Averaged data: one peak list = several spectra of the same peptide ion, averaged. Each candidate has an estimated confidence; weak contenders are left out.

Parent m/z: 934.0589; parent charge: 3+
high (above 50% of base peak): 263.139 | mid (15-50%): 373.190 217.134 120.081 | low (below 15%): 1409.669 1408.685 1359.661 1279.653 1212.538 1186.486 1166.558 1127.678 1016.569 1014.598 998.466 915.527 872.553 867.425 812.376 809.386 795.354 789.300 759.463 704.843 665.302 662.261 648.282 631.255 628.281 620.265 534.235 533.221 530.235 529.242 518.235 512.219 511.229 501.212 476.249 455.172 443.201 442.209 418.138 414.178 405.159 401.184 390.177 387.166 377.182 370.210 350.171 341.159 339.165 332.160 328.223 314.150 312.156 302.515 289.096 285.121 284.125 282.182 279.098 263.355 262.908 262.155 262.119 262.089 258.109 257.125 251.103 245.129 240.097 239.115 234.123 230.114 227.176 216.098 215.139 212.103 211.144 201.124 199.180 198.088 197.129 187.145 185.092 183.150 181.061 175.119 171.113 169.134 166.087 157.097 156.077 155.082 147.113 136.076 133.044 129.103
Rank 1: NFQQFFGDDSPFC(+57.02)QEGSPFQSSPF
Match confidence: 0.90
Lower-ranked matches: n/a
Mods: carbamidomethylation on C13; Molecular formula: C127H166N30O41S; Calculated mass: 2799.1547 Da; Share of listed intensity explained: 45%; Bond coverage: 10 of 23; Protein's organism: Escherichia coli
Fragment ions:
120.08 F immonium
133.04 C(cam) immonium
166.09 y(1)
234.12 a(2)
245.13 y(2)-H2O
262.12 b(2)
263.14 y(2)
332.16 y(3)-H2O
350.17 y(3)
373.19 int(PFQ)
390.18 b(3)
405.16 int(PFC(+57.02))
418.14 int(C(+57.02)QE)
501.21 b(4)-NH3
518.24 b(4)
533.22 int(PFC(+57.02)Q)
648.28 b(5)-NH3
662.26 int(PFC(+57.02)QE)
665.30 b(5)
795.35 b(6)-NH3
809.39 y(7)
812.38 b(6)
1186.49 b(10)

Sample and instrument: This one is from Escherichia coli. Fragmented using HCD.